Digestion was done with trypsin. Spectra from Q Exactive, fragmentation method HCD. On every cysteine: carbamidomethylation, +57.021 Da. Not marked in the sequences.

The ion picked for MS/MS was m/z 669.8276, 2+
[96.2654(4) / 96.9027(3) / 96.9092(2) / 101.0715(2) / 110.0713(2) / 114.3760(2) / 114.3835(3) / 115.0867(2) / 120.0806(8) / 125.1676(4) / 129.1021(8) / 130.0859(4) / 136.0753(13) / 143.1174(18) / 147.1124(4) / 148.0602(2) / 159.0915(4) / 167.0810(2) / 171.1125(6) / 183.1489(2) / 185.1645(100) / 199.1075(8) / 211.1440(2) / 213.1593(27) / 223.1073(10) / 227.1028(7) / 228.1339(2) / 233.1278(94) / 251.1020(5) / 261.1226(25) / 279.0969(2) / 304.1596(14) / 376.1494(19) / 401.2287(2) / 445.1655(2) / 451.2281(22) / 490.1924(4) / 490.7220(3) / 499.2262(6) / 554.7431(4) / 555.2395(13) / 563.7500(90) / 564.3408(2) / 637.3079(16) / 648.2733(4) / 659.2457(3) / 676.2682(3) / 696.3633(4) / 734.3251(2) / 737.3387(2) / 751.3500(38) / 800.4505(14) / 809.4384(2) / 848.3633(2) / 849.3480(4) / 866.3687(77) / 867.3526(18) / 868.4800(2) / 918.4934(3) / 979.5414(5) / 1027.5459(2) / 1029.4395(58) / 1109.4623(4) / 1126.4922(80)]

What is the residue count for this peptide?
10 residues long.

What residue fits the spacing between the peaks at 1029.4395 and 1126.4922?
Measured gap 97.0527 versus residue mass 97.0528: a match to proline (P).

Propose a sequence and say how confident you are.
LVPYDNWFRE
Confidence in the match: 0.99

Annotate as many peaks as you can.
120.08 is F immonium; 136.08 is Y immonium; 148.06 is y1; 159.09 is W immonium; 185.16 is a2; 213.16 is b2; 233.13 is internal-PY-CO; 251.10 is internal-YD-CO; 261.12 is internal-PY; 279.10 is internal-YD; 304.16 is y2; 376.15 is internal-PYD; 451.23 is y3; 490.19 is internal-PYDN; 554.74 is y8-H2O²⁺; 555.24 is y8-NH3²⁺; 563.75 is y8²⁺; 637.31 is y4; 676.27 is internal-PYDNW; 734.33 is y5-NH3; 751.35 is y5; 848.36 is y6-H2O; 849.35 is y6-NH3; 866.37 is y6; 1029.44 is y7; 1109.46 is y8-NH3; 1126.49 is y8

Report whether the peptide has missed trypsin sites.
Yes: after R9 (1 in all).

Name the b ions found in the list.
b2.

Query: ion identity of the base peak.
The m/z 185.1645 peak is a2, meaning the first 2 residues (LV), charge 1+, minus CO.

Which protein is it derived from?
Phycobilisome 7.8 kDa linker polypeptide, allophycocyanin-associated, core (Osc7112_3249, K9VJG4, Phormidium nigroviride), residues 30 to 39.